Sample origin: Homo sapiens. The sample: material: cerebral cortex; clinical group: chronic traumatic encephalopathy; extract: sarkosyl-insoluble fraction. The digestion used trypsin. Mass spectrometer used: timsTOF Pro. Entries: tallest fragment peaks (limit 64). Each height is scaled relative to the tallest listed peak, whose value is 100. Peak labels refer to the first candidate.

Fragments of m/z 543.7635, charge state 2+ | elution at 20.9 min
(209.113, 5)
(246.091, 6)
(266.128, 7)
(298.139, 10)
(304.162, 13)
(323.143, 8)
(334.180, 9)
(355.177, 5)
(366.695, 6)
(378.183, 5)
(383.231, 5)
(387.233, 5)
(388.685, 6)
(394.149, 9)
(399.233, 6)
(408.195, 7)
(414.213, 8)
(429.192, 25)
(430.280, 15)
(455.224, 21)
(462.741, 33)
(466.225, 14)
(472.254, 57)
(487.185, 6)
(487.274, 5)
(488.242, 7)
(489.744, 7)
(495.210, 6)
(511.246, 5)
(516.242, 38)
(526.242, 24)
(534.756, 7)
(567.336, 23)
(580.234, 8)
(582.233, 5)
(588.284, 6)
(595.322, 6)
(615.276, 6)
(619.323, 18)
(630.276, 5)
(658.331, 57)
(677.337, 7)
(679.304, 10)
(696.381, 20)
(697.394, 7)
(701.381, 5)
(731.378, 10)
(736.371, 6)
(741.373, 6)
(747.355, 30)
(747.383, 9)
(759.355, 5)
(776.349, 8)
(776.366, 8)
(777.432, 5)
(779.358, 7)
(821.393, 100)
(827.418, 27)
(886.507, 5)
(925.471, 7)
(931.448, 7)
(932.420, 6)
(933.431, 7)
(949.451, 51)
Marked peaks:
  304.162 y(2) +ER
  472.254 y(4) +PA
  658.331 y(5) +W
  821.393 y(6) +Y
  949.451 y(7) +Q
  266.128 b(2) +HQ
  429.192 b(3) +Y
  615.276 b(4) +W
  455.224 y(4)-NH3
  931.448 y(7)-H2O
  932.420 y(7)-NH3
  466.225 y(7)-H2O²⁺
  534.756 precursor-H2O²⁺
  298.139 int. PAE
  355.177 int. WPA
Putative IDs:
- HQYWPAER - almost certain
Modified residues: none
Formula: C50H67N15O13
Theoretical neutral mass: 1085.5043 Da
Explained intensity: 44%
Cleavages seen: 5 of 7
Measured neutral mass: 1085.512 Da
Residues the ladder does not order: P5-A6, E7-R8